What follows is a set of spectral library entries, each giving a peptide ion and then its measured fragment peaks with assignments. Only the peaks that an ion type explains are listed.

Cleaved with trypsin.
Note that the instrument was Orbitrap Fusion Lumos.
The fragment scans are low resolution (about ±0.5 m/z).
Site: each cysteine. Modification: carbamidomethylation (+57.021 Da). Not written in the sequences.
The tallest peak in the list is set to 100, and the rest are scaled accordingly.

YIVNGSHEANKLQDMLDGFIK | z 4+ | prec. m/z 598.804
110.06 4 imm H
120.14 12 imm F
129.08 14 y1-H2O
136.09 100 imm Y
147.11 20 y1
249.14 91 a2
260.24 9 y2
277.18 17 b2
464.30 19 y4
579.35 12 y5
580.41 3 y5 isotope
586.94 8 y15³⁺
590.34 5 y10²⁺
673.10 17 y18³⁺
692.37 11 y6
693.29 4 y6 isotope
700.37 14 y19-H2O³⁺ or y19-NH3³⁺
706.10 31 y19³⁺
746.97 6 y13²⁺
811.57 6 y14²⁺
823.41 10 y7
938.38 9 y8
939.50 3 y8 isotope
Reliability: 0.99

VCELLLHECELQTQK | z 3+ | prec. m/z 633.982
110.07 64 imm H
129.09 63 y1-H2O
147.17 62 y1
232.12 65 a2
260.07 64 b2
376.23 66 y3
389.25 28 b3
486.27 19 y4-H2O
504.27 33 y4
586.65 100 y9²⁺
617.28 49 y5
643.31 87 y10²⁺
699.92 47 y11²⁺
746.37 23 y6
756.46 69 y12²⁺
811.91 21 y13-H2O²⁺
820.83 68 y13²⁺
900.84 56 y14²⁺
906.38 47 y7
Reliability: 0.99

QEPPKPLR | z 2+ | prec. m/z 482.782
175.12 8 y1
230.15 17 a2
240.15 21 b2-H2O
258.24 13 b2
305.68 24 y5²⁺
354.22 100 y6²⁺
368.29 5 y3-NH3
385.28 29 y3
474.02 36 precursor-H2O²⁺
513.21 7 y4
610.42 57 y5
611.52 3 y5 isotope
690.39 4 y6-NH3
707.41 99 y6
708.38 4 y6 isotope
836.35 8 y7
Reliability: 0.99

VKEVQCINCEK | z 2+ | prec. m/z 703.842
129.08 100 y1-H2O
147.09 9 y1
211.19 5 b2-NH3
228.20 21 b2
258.06 8 y2-H2O
276.28 6 y2
339.23 12 b3-H2O
357.15 30 b3
358.27 3 b3 isotope
418.18 5 y3-H2O
428.28 3 a4
436.12 11 y3
456.24 5 b4
533.18 8 y4-NH3
550.18 22 y4
567.37 3 b5-NH3
584.25 2 b5
654.27 19 y10²⁺
663.34 8 y5
805.32 7 y6-H2O
823.28 25 y6
857.40 5 b7
951.39 6 y7
1050.49 3 y8
Reliability: 0.99

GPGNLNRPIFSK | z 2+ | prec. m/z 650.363
120.05 24 imm F
127.11 69 a2
129.18 82 y1-H2O
147.11 61 y1
155.05 56 b2
212.15 33 b3
216.18 24 y2-H2O
234.20 100 y2
309.06 17 b4-NH3
326.14 34 b4
381.18 88 y3
411.21 23 a5
422.16 34 b5-NH3
439.25 19 b5
544.91 21 y9²⁺
591.42 28 y5
621.82 95 y11²⁺
692.28 21 b7-NH3
709.36 34 b7
747.43 23 y6
806.46 10 b8
861.42 78 y7
862.43 9 y7 isotope
919.53 50 b9
974.55 9 y8
Reliability: 0.99